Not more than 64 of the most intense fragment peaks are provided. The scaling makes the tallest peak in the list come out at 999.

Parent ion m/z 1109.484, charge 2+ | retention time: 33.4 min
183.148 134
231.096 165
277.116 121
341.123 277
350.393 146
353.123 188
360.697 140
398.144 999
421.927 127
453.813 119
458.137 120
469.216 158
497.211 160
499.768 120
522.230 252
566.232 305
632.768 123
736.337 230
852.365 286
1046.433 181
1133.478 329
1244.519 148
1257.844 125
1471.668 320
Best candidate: WN[Ammonia-loss]GGVSYPIQSGHGC[Carbamidomethyl]IGC[Carbamidomethyl]SAK
Confidence: 35%
Peaks accounted for: 398.144 (b4), 1133.478 (y11), 1471.668 (y14), 566.232 (b6-18), 852.365 (y8), 341.123 (b3), 522.230 (y5), 736.337 (y14(2+)), 1046.433 (y10), 497.211 (b5), 469.216 (a5), 1244.519 (y12-17)

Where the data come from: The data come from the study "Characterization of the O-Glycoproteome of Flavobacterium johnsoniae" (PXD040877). The analysed material came from Flavobacterium johnsoniae UW101. Peptides were produced with trypsin as the protease. The experiment used Orbitrap Fusion Lumos as its mass spectrometer.